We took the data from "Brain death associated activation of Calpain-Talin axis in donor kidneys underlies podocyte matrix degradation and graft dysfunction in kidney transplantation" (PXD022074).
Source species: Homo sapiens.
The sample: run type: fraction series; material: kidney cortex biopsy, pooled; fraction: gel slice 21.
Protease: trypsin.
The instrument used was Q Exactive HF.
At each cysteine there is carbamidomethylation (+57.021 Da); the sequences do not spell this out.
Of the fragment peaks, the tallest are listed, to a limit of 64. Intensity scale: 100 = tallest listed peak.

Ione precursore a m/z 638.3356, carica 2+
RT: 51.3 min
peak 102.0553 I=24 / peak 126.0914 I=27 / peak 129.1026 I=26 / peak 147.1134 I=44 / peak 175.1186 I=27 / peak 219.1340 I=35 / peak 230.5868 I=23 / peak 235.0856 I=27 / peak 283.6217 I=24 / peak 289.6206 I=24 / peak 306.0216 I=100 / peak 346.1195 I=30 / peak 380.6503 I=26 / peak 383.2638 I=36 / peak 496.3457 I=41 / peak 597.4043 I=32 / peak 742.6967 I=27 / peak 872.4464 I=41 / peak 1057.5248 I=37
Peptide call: [+42.0106]-KIVITDCGQLS
P(correct): 80%
Observed mass: 1274.657 Da
Fragment ions:
219.1340,y2
383.2638,b3
496.3457,b4
597.4043,b5
872.4464,b7
1057.5248,b9